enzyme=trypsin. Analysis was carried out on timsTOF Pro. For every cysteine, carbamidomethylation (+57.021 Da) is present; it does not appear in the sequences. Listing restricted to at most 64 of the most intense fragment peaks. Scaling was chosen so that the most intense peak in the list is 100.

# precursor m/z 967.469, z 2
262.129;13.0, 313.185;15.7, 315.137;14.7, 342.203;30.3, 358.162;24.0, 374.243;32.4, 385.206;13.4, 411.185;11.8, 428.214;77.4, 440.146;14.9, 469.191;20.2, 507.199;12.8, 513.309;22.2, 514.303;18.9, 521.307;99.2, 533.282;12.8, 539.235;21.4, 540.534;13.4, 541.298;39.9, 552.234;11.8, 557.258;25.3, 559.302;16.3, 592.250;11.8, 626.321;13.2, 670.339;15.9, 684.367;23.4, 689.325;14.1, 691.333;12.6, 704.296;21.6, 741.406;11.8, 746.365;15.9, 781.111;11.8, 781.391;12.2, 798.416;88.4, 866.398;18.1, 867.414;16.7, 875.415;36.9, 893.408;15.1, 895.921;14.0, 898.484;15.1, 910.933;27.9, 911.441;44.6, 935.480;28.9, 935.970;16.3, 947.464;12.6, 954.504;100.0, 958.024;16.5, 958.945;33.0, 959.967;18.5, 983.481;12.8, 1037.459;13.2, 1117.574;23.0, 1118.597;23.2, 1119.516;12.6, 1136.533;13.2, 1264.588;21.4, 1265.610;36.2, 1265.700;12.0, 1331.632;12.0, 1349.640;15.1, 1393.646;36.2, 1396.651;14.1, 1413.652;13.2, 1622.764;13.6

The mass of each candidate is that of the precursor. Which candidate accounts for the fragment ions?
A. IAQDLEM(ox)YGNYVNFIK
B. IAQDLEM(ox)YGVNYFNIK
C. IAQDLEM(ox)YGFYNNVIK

B, IAQDLEM(ox)YGVNYFNIK. In terms of matched b and y ions, the counts are 13 for A, 17 for B and 11 for C.

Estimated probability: 99%
What each peak is: 374.243: y3; 521.307: y4; 684.367: y5; 798.416: y6; 954.504: y8; 1117.574: y9; 1264.588: y10; 1393.646: y11; 875.415: y14++; 910.933: y15++; 313.185: b3; 428.214: b4; 541.298: b5; 670.339: b6; 1037.459: b9; 1136.533: b10; 1413.652: b12; 781.391: y6-NH3; 866.398: y14-H2O++; 411.185: b4-NH3; 1119.516: b10-NH3; 1349.640: b12-CH4SO; 958.945: precursor-NH3++; 358.162: internal-DLE; 440.146: internal-EM(ox)Y; 911.441: y15++ 13C